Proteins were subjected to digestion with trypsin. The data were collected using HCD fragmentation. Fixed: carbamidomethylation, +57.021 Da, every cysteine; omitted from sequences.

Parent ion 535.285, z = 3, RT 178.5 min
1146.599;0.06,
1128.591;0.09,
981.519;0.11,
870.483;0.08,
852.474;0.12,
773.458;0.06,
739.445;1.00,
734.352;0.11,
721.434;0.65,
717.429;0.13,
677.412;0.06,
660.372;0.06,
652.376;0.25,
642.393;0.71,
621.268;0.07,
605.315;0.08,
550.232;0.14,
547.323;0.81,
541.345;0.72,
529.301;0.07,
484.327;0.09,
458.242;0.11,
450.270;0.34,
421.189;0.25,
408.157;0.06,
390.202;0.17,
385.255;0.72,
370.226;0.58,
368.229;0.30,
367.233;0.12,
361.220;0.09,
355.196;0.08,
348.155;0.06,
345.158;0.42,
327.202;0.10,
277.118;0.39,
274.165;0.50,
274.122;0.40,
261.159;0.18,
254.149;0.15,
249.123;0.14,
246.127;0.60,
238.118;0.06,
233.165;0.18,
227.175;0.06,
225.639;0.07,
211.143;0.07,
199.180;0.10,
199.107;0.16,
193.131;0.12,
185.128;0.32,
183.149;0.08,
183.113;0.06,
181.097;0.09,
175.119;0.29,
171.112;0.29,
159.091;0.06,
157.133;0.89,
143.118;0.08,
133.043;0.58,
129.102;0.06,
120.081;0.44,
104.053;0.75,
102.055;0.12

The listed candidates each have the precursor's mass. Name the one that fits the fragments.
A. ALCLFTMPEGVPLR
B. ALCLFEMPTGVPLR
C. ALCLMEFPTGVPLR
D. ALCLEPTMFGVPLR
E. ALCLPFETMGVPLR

Answer: B
Matched b and y ions per candidate: 10 for A, 15 for B, 12 for C, 9 for D and 9 for E.

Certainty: almost certain
Ions assigned: 739.445 [y7]; 157.133 [a2]; 104.053 [immonium M]; 541.345 [y5]; 385.255 [y3]; 642.393 [y6]; 721.434 [y7-H2O]; 246.127 [internal LC-CO]; 370.226 [y7++]; 133.043 [immonium C(cam)]; 120.081 [immonium F]; 345.158 [b3]; 274.122 [internal LC]; 277.118 [internal FE]; 185.128 [b2]; 368.229 [y3-NH3]; 175.119 [y1]; 171.112 [internal PT-CO]; 421.189 [internal CLF]; 261.159 [internal LF]; 233.165 [internal LF-CO]; 390.202 [internal LFE]; 199.107 [internal PT]; 254.149 [internal GVP]; 550.232 [internal CLFE]; 249.123 [internal FE-CO]; 852.474 [y8-H2O]; 367.233 [internal GVPL]; 193.131 [y3++]; 102.055 [immonium E]; 458.242 [b4]; 981.519 [y9-H2O]; 734.352 [b6]; 1128.591 [y10-H2O]; 361.220 [y7-H2O++]; 484.327 [y4]; 181.097 [internal PT-H2O]; 870.483 [y8]; 605.315 [b5]; 355.196 [internal PTGV]; 183.149 [internal PL-CO]; 211.143 [internal PL]; 408.157 [internal FEM]; 1146.599 [y10]